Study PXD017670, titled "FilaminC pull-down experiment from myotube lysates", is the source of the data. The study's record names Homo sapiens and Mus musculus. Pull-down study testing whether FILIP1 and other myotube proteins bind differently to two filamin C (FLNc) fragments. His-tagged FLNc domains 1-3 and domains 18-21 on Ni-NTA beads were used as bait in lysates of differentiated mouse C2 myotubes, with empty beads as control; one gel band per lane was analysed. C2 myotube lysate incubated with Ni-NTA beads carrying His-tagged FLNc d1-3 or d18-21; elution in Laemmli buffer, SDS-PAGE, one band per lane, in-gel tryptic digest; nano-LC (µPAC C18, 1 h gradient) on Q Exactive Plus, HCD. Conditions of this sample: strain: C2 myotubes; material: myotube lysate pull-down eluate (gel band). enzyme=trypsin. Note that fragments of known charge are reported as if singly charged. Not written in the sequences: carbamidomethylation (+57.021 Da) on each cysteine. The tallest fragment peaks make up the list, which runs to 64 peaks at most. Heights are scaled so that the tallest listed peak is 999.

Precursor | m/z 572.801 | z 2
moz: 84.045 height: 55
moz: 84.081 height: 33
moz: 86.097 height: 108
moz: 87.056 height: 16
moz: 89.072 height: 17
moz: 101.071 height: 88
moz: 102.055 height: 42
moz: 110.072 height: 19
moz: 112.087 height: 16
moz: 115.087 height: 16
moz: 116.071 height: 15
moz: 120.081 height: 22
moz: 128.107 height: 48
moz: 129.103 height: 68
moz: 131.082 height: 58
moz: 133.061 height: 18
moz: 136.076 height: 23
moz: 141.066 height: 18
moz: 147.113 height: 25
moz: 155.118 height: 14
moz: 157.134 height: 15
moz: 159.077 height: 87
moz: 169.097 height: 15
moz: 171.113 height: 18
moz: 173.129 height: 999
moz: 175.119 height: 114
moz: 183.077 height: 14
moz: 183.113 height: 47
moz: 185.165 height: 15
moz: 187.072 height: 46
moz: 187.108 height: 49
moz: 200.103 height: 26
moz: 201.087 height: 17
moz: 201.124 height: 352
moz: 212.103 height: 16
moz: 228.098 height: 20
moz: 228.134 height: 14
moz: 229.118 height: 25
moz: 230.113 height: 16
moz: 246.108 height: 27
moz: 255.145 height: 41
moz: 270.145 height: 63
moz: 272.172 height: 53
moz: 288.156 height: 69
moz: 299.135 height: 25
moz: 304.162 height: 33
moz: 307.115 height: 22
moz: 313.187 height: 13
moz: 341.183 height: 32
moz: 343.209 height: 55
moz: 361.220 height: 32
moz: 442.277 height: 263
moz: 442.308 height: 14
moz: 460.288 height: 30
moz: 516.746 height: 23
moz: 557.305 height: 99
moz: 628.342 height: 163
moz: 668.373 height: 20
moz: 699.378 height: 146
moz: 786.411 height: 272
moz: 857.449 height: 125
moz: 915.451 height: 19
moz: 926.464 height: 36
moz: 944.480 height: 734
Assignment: TVSASAADVAPR, almost certain
Share of listed intensity explained: 80%
Bonds covered: 10 of 11
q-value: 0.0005
Protein match: Tyrosine-protein phosphatase non-receptor type 21 (Ptpn21, Q62136)
Protein positions: 656-667
Order not fixed by the main ion series: T1-V2
Peaks accounted for: {"y1": 175.119, "y2": 272.172, "y3": 343.209, "y4": 442.277, "y5": 557.305, "y6": 628.342, "y7": 699.378, "y8": 786.411, "y9": 857.449, "y10": 944.480, "b2": 201.124, "b3": 288.156, "y2-17": 255.145, "y10-18": 926.464, "b2-18": 183.113, "b3-18": 270.145, "b4-18": 341.183, "a2": 173.129, "internal SA-28": 131.082, "internal SA-18": 141.066, "internal SA": 159.077, "internal AP": 169.097, "internal VA": 171.113, "internal AD": 187.072, "internal VS": 187.108, "internal ASA-18": 212.103, "internal SAS-18": 228.098, "internal ASA": 230.113, "internal SAS": 246.108, "R-17 immonium": 112.087}